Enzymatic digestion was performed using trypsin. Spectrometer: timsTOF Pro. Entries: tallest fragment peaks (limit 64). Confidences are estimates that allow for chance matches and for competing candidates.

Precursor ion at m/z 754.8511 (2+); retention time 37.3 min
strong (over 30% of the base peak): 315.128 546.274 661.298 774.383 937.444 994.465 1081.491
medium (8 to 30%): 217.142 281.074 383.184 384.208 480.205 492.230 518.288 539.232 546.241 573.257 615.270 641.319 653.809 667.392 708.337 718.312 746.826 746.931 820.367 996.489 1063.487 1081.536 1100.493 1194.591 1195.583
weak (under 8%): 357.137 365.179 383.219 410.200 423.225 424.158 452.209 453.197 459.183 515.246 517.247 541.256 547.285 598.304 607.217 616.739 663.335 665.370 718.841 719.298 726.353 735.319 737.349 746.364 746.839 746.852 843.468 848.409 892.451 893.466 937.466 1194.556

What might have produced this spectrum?
GQEISGYIDYAHR (99%)

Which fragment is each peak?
{"y(3)": 383.219, "y(4)": 546.274, "y(5)": 661.298, "y(6)": 774.383, "y(7)": 937.444, "y(8)": 994.465, "y(9)": 1081.491, "y(9)(2+)": 541.256, "y(10)": 1194.591, "y(12)(2+)": 726.353, "b(3)": 315.128, "b(5)": 515.246, "b(7)": 735.319, "b(8)": 848.409, "y(9)-18": 1063.487, "y(11)-17(2+)": 653.809, "b(4)-18": 410.200, "b(7)-17": 718.312}